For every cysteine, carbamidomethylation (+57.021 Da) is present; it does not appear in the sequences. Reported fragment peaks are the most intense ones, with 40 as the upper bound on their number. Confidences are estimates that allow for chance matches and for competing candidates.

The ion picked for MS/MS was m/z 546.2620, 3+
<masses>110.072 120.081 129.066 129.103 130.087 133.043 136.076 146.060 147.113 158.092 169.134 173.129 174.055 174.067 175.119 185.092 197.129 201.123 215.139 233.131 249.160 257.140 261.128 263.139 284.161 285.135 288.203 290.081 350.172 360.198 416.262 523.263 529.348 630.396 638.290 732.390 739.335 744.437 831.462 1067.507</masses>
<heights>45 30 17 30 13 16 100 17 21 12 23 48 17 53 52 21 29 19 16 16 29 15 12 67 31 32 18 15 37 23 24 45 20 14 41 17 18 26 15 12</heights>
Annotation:
175.12	y1
360.20	y3
523.26	y4
638.29	y5
739.34	y6
201.12	b2
158.09	y1-NH3
173.13	a2
110.07	Imm-H
120.08	Imm-F
136.08	Imm-Y
ID: SIFHIDNATDYQGR
ID confidence: probable, 90%
Not ruled out: none in contention
Chemical formula: C71H105N21O24
Theoretical neutral mass: 1635.7641 Da
Share of listed intensity explained: 39%
Bond coverage: 6 of 13
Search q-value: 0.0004
Order not fixed by the main ion series: S1-I2, F3-A8, Q12-G13

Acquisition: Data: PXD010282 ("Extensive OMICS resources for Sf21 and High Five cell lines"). Species in the dataset: Spodoptera frugiperda and Trichoplusia ni. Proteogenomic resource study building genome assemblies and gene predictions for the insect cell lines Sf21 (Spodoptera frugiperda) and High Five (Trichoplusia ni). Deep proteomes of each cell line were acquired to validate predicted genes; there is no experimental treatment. Experimental condition: strain: Sf21; material: cells; extract: tryptic peptides, high pH reversed-phase prefractionated; method: MaxQuant Andromeda peak list, HCD FTMS. The protease here was trypsin. Note that fragments of known charge are reported as if singly charged.